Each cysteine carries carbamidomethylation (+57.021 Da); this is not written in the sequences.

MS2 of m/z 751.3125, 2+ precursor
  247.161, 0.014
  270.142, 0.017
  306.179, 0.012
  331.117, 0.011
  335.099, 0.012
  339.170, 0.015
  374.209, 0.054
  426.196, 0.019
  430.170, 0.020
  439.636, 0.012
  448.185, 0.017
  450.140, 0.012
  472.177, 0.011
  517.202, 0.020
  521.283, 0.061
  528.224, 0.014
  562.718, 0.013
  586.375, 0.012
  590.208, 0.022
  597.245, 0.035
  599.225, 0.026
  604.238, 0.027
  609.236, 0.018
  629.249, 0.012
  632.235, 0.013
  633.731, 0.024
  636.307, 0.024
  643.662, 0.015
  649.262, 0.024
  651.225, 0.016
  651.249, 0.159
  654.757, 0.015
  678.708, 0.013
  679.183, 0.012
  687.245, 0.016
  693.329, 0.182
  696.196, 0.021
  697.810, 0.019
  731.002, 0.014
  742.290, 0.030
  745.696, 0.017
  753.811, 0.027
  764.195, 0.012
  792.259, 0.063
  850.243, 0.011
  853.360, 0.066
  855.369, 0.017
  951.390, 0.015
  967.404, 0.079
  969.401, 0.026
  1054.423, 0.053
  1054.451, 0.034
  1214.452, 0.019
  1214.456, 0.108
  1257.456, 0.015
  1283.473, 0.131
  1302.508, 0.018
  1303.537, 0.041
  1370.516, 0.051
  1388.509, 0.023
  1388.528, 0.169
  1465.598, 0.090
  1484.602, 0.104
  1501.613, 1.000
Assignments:
y3 +QAR 374.209
y4 +F 521.283
y5 +D 636.307
y6 +G 693.329
y7 +C 853.360
y8 +N 967.404
y10 +CS 1214.456
y11²⁺ +S 651.249
y12 +S 1388.528
b4 448.185
b6 +SN 649.262
y10-NH3²⁺ 599.225
y11-H2O 1283.473
y12-H2O 1370.516
b3-H2O 270.142
b4-H2O 430.170
b5-H2O 517.202
b6-NH3 632.235
b7-NH3 792.259
precursor 1501.613
internal SSC 335.099
Call: ISSCSNCGDFQAR 0.99
Explained intensity: 70% | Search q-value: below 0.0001 | Protein: Serine--tRNA ligase (serS, B8GX53) | Termini: one end was not made by the enzyme | Stretches of unproven order: Q11-R13

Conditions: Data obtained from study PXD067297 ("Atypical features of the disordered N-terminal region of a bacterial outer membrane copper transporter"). The sample analysed here came from Caulobacter vibrioides NA1000. The sample: strain: NA1000; medium: PYE. Protease used: trypsin. Instrument: timsTOF Pro.